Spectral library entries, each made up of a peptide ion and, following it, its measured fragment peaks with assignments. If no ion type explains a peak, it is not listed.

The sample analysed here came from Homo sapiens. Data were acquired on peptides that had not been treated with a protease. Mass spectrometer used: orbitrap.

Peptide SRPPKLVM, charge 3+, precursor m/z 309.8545
70.066/813 = imm P|72.082/895 = imm V|84.082/389 = imm K-NH3|104.053/693 = imm M|150.059/646 = y1
227.114/666 = b2-NH3|244.141/464 = b2|323.208/81 = int(PPK)|340.218/313 = b6^2+|341.195/206 = b3
389.751/190 = b7^2+|535.363/81 = int(PPKLV)|566.344/518 = b5|587.364/63 = y5|661.415/1000 = b6-H2O
679.429/107 = b6
Chance of being right: 0.98

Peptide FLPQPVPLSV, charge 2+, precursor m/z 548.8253
84.045/49 = imm Q-NH3|86.097/498 = imm L/I|101.072/57 = imm Q|118.087/465 = y1|120.082/446 = imm F
187.109/215 = y2-H2O|205.119/1000 = y2|233.166/403 = a2|261.162/139 = b2|280.168/112 = int(PLS-H2O)
294.183/84 = int(PVP)|298.179/236 = int(PLS)|300.194/55 = y3-H2O|323.174/154 = int(PQP)|325.191/69 = int(QPV)
358.216/94 = b3|397.247/211 = y4-H2O|407.269/111 = int(PVPL)|415.257/559 = y4|422.240/865 = int(PQPV)
436.261/48 = int(LPQP)|486.274/100 = b4|611.383/67 = y6|632.382/184 = int(PQPVPL)|682.396/183 = b6
Chance of being right: 0.99